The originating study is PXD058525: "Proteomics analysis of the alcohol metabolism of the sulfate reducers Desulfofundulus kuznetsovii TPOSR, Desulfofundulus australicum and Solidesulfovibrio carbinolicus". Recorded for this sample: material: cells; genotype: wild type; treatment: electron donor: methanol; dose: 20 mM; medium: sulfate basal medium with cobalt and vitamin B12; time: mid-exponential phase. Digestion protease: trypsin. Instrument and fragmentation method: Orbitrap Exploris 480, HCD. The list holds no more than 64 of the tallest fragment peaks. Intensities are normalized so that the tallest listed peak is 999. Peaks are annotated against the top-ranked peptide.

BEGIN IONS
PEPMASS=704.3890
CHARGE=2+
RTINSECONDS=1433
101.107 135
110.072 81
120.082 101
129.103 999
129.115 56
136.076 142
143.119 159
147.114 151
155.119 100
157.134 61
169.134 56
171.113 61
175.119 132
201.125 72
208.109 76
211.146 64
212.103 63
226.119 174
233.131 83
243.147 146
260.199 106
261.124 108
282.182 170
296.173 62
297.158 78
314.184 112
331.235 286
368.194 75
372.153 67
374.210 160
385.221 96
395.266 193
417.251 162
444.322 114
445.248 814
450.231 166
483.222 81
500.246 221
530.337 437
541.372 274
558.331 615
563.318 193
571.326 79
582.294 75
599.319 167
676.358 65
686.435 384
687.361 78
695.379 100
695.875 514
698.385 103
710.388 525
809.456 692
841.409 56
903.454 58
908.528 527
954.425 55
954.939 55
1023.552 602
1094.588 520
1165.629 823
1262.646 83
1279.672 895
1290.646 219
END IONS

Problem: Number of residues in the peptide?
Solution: Peptide length = 13 residues.

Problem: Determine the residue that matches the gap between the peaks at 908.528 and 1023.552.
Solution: The gap amounts to 115.024; the matching residue is aspartate (D) at residue mass 115.027.

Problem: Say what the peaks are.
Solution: 175.119 [y1], 450.231 [y4], 563.318 [y5], 710.388 [y6], 809.456 [y7], 908.528 [y8], 1023.552 [y9], 1094.588 [y10], 1165.629 [y11], 1279.672 [y12], 243.147 [b2], 314.184 [b3], 385.221 [b4], 500.246 [b5], 599.319 [b6], 698.385 [b7], 1262.646 [y12-NH3], 226.119 [b2-NH3], 296.173 [b3-H2O], 297.158 [b3-NH3], 368.194 [b4-NH3], 483.222 [b5-NH3], 582.294 [b6-NH3], 101.107 [a1], 571.326 [a6], 695.379 [precursor-H2O 2+], 695.875 [precursor-NH3 2+], 201.125 [int(LS)], 372.153 [int(NAAD)], 120.082 [Imm-F], 129.115 [Imm-R]

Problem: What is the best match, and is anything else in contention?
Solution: KNAADVVFLSTSR, 0.99

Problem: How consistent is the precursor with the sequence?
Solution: Computed m/z 704.3832, giving +8.3 ppm error.

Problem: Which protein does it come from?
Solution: 3-beta hydroxysteroid dehydrogenase (C3Y92_03595, A0A4P6HIW9, Solidesulfovibrio carbinolicus), residues 112 to 124.